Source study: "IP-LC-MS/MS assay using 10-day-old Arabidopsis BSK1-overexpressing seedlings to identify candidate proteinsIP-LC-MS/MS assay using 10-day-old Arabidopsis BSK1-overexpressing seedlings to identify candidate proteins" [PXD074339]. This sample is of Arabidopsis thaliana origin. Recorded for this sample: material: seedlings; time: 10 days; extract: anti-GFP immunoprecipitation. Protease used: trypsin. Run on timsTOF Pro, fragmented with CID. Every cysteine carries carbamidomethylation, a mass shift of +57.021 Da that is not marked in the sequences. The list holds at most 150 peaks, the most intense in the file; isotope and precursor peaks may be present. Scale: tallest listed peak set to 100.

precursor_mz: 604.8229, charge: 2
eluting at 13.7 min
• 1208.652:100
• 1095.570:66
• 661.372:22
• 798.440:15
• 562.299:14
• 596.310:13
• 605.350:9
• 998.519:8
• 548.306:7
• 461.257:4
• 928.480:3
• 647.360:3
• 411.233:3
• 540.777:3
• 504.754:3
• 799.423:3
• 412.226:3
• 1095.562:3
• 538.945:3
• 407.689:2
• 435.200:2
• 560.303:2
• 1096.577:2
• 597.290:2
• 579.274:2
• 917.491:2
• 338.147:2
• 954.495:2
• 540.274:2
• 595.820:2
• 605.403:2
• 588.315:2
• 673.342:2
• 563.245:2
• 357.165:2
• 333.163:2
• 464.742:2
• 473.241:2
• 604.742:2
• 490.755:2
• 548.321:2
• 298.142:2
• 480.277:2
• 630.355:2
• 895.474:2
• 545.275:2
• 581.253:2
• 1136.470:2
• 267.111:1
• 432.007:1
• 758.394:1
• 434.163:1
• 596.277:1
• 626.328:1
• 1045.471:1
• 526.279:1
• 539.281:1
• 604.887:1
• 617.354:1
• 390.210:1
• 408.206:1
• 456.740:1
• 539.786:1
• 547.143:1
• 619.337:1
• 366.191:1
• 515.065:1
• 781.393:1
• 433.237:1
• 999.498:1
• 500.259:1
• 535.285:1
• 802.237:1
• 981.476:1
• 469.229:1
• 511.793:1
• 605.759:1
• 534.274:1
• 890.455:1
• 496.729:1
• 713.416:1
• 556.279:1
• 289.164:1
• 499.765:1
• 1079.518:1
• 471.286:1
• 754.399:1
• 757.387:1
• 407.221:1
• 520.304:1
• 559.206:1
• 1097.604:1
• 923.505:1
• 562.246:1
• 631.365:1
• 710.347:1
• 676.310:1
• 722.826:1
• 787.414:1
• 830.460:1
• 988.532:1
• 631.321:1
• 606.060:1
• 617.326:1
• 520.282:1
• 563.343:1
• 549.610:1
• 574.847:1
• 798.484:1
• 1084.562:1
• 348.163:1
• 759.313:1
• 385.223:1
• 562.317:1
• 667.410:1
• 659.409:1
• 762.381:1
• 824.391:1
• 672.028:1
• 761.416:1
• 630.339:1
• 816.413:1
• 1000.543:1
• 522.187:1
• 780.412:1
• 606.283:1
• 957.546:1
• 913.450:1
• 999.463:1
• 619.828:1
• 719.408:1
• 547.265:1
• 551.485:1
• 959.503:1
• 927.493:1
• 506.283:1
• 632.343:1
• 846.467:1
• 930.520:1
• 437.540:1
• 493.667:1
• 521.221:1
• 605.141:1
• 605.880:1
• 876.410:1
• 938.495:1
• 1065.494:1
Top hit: IPAEHVTATNR 99%
Modifications: none | Calculated monoisotopic mass: 1207.6309 Da | Mass error: +0.3 ppm | Residues whose order the peaks leave open: A3-E4, N10-R11
What each peak is: {"289.164": "y2", "390.210": "y3", "411.233": "b4", "461.257": "y4", "490.755": "y9-H2O(2+)", "499.765": "y9(2+)", "539.281": "y10-H2O(2+)", "539.786": "y10-H2O(2+) isotope", "545.275": "y5-NH3", "562.299": "y5", "595.820": "parent-H2O(2+)", "596.310": "parent-NH3(2+)", "647.360": "b6", "661.372": "y6", "780.412": "y7-H2O", "781.393": "y7-NH3", "798.440": "y7", "981.476": "y9-NH3", "998.519": "y9", "1095.562": "y10", "1208.652": "parent"}